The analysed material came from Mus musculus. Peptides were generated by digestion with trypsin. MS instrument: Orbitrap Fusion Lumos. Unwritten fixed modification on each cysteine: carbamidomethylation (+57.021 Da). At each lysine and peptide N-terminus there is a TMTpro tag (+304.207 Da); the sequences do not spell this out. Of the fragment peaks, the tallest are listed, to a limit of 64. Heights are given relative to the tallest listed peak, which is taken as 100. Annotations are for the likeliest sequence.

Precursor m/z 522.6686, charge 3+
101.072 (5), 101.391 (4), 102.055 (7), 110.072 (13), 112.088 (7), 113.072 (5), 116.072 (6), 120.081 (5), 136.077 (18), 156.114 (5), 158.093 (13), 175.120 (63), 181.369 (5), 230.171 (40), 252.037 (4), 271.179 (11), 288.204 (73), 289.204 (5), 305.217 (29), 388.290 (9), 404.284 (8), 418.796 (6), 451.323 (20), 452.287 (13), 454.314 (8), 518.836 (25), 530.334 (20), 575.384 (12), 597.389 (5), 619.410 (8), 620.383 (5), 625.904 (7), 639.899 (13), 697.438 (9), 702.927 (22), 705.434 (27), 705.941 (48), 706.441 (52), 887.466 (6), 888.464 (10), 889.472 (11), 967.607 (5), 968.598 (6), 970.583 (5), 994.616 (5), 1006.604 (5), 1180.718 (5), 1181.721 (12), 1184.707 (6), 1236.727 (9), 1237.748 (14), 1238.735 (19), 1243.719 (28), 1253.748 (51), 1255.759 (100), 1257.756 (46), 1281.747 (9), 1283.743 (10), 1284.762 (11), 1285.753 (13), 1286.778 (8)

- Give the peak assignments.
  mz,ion
175.12,y(1)
288.20,y(2)
530.33,y(4)
404.28,b(1)
418.80,b(2)++
454.31,b(3)++
518.84,b(4)++
575.38,b(5)++
639.90,b(6)++
158.09,y(1)-NH3
271.18,y(2)-NH3
102.06,immonium E
112.09,immonium R-NH3
305.22,intact tag

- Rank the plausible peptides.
  VKAELELR, probability 0.99

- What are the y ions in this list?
  y1, y2 and y4.

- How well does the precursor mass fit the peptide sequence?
  From the calculated m/z, 522.6672, an error of +2.7 ppm follows.

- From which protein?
  [F-actin]-monooxygenase MICAL3 (Mical3, Q8CJ19), residues 1122 to 1129.

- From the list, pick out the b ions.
  b1, b2, b3, b4, b5 and b6.